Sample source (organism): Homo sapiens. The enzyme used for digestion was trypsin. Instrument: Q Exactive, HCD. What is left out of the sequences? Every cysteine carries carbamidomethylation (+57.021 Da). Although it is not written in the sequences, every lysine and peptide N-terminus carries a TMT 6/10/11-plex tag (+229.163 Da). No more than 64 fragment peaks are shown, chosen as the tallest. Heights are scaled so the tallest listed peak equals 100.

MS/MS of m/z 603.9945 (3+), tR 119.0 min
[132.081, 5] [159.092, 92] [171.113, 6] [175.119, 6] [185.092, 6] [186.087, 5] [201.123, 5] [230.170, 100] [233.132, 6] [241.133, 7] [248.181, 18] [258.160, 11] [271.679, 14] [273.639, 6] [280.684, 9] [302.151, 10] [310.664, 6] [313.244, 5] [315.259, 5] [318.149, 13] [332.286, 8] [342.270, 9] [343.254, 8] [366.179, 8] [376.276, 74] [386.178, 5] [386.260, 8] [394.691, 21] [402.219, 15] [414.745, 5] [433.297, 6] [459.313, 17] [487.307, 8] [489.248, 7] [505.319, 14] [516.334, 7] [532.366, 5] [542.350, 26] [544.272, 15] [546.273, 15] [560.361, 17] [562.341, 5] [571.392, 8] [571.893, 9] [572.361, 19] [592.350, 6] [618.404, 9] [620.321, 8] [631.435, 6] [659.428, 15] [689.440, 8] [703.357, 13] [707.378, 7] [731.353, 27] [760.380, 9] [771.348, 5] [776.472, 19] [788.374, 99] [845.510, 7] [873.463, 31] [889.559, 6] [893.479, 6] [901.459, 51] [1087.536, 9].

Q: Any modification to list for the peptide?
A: Yes. Modification(s): oxidation on M12.

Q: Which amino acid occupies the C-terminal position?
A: Lysine (K).

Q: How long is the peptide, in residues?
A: Peptide length = 13 residues.

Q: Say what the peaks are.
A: [(159.09, "immonium W"), (230.17, "tag ion"), (376.28, "y1"), (402.22, "b2"), (459.31, "y2-CH4SO"), (489.25, "b3"), (546.27, "b4"), (560.36, "y3-CH4SO"), (659.43, "y4-CH4SO"), (703.36, "a6"), (731.35, "b6"), (760.38, "a7"), (771.35, "b7-NH3"), (788.37, "b7"), (845.51, "y5-CH4SO"), (873.46, "a8"), (901.46, "b8"), (1087.54, "b9")]

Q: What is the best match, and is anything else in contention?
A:
- GDSGGQGLWVTM[+15.9949]K (90%)

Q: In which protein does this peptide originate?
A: Dedicator of cytokinesis protein 2 (DOCK2, Q92608), residues 372 to 384.

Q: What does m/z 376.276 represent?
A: The annotation at m/z 376.276 is y1, which stands for the last residue (K), charge 1+.

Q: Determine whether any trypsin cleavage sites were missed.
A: None present.